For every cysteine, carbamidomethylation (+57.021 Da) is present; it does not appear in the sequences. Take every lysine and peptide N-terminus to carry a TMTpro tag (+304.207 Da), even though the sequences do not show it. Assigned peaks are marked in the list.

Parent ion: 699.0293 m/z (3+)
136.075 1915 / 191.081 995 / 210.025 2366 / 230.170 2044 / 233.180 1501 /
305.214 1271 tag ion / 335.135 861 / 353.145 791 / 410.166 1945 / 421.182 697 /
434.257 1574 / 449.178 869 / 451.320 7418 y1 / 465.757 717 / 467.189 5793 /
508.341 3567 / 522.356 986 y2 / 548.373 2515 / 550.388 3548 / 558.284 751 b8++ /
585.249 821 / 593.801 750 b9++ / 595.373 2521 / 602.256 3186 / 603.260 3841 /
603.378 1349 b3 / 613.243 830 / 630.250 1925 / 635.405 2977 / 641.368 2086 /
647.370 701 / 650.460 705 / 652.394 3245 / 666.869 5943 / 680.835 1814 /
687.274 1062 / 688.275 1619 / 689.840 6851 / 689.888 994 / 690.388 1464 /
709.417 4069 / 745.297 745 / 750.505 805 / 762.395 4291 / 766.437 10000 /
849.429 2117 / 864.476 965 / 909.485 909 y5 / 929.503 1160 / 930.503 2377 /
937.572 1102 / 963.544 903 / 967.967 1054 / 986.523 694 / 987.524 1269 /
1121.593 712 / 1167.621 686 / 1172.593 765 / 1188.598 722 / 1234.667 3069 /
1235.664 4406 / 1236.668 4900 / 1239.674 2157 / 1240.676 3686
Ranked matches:
1. VAQHTCGGAEEEAK | tentative
Neutral mass: 2094.066 Da

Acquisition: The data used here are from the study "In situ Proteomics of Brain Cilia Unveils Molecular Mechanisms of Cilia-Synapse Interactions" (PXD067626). The analysed material came from Mus musculus. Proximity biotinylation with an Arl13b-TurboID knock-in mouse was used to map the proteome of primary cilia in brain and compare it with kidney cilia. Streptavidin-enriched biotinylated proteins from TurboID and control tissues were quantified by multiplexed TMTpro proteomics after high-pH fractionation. Experimental condition: extract: streptavidin-enriched biotinylated proteins; fraction: fraction 3. For digestion, trypsin was used. Peptide fragmentation: HCD.